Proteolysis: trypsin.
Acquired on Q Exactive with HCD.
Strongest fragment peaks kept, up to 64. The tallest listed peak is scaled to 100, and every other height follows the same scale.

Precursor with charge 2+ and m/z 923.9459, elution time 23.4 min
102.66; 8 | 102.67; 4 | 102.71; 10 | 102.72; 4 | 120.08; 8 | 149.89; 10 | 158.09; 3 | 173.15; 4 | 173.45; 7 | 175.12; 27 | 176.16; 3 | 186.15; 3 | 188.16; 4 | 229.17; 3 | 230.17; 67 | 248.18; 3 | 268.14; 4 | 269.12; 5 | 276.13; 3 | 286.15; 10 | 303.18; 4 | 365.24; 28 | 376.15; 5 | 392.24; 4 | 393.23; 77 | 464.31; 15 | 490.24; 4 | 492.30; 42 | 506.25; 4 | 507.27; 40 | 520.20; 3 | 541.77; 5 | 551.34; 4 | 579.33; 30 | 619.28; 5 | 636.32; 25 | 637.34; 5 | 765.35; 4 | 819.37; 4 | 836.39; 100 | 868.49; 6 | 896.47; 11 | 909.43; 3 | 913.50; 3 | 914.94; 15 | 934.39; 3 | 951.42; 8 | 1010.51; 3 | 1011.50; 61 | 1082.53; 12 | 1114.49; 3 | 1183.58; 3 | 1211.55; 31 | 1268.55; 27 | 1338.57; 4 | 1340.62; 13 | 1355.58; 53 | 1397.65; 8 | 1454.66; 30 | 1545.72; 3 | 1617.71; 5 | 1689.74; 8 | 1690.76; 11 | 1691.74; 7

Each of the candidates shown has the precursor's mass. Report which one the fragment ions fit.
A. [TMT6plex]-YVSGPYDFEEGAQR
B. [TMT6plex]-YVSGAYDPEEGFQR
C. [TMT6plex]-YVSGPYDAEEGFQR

Answer: C, [TMT6plex]-YVSGPYDAEEGFQR.

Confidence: 0.99
Marked peaks:
- 120.08: F immonium
- 158.09: y1-NH3
- 175.12: y1
- 230.17: tag ion
- 276.13: internal FQ
- 286.15: y2-NH3
- 303.18: y2
- 365.24: a1
- 376.15: internal PYD
- 393.23: b1
- 464.31: a2
- 490.24: y4-NH3
- 492.30: b2
- 507.27: y4
- 551.34: a3
- 579.33: b3
- 619.28: y5-NH3
- 765.35: y6
- 819.37: y7-NH3
- 836.39: y7
- 896.47: b6
- 914.94: parent-H2O^2+
- 934.39: y8-NH3
- 951.42: y8
- 1011.50: b7
- 1082.53: b8
- 1114.49: y9
- 1268.55: y11
- 1338.57: y12-NH3
- 1340.62: b10
- 1355.58: y12
- 1397.65: b11
- 1454.66: y13